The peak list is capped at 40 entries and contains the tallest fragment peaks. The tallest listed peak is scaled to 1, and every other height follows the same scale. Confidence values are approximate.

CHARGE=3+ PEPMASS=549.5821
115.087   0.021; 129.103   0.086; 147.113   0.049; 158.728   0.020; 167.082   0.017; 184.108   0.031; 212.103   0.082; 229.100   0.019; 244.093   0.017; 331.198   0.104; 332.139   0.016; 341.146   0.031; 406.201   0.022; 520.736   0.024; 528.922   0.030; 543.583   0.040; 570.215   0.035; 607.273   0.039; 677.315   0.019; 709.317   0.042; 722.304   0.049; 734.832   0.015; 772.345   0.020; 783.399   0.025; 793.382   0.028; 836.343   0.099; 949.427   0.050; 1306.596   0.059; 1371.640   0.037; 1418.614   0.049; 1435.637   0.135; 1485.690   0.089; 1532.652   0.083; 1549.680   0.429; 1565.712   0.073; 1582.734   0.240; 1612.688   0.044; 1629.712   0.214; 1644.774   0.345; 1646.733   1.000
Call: PNENDKLNDM(ox)EPSK [99%]
Modifications: oxidation on M10
Formula: C66H107N19O28S
Precursor mass error: -0.5 ppm
Share of listed intensity explained: 71%
Bonds covered: 10 of 13
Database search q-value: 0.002
Protein match: Vesicle-associated membrane protein-associated protein A (VAPA, Q9P0L0)
Species: Homo sapiens
Observed mass: 1645.724 Da
Specificity: one end was not made by the enzyme
Annotation:
129.103	y1-18
147.113	y1
184.108	a2
212.103	b2
331.198	y3
341.146	b3
406.201	b7^2+
520.736	b9^2+
543.583	p-18^3+
570.215	b5
607.273	y5
709.317	y12-18^2+
722.304	y6
772.345	y7-64
793.382	b7-18
836.343	y7
949.427	y8
1306.596	y11
1371.640	y12-64
1418.614	y12-17
1435.637	y12
1485.690	y13-64
1532.652	y13-17
1549.680	y13
1646.733	p

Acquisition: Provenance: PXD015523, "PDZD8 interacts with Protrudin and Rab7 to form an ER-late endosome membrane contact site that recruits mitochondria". The sample derives from Homo sapiens. Experimental condition: strain: HCT116; material: cells; treatment: DSP crosslinking; extract: immunoprecipitation, on-bead tryptic digest. Peptides were generated by digestion with trypsin. Spectra were acquired on Q Exactive Plus. These are deconvoluted peaks, so an ion of higher charge, the precursor included, can appear at its 1+ m/z.